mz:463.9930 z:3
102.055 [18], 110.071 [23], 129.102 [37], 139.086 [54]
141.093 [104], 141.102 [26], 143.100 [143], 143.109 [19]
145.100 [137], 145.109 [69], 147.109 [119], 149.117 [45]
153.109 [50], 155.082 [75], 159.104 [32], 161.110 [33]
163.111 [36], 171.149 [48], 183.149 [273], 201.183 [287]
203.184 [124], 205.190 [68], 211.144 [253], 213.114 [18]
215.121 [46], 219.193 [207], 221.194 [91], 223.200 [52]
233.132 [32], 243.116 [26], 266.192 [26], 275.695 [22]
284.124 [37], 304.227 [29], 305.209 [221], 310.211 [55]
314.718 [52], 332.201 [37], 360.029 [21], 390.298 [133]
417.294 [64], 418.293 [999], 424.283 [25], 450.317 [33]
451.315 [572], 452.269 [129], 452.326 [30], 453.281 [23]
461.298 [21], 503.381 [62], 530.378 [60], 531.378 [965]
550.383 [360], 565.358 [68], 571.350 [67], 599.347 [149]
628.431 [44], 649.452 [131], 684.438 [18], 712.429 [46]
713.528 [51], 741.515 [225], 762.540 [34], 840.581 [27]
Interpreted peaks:
451.315,y1
550.383,y2
275.695,y2^2
649.452,y3
762.540,y4
418.293,b1
531.378,b2
628.431,b3
741.515,b4
840.581,b5
390.298,a1
503.381,a2
183.149,internal IP-CO
211.144,internal IP
310.211,internal PLV
305.209,intact tag
Peptide matches:
* (itraq8)-IIPLVVK(itraq8) (0.98)
Chemical formula: C53[13C]14H120N14[15N]2O14; Calculated monoisotopic mass: 1388.9580 Da; Mass error: -0.6 ppm; Bonds covered: 6 of 6

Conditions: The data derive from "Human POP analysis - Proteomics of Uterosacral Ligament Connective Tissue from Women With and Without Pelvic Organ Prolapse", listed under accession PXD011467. The sample was prepared from Homo sapiens. Tissue ground in liquid nitrogen, extracted in SDS/DTT/Tris buffer at 95 °C with sonication, tryptic digestion, iTRAQ labelling, LC-MS/MS on a Q Exactive. Sample details: material: uterosacral ligament connective tissue. Proteins were proteolysed with trypsin. Which instrument? Q Exactive.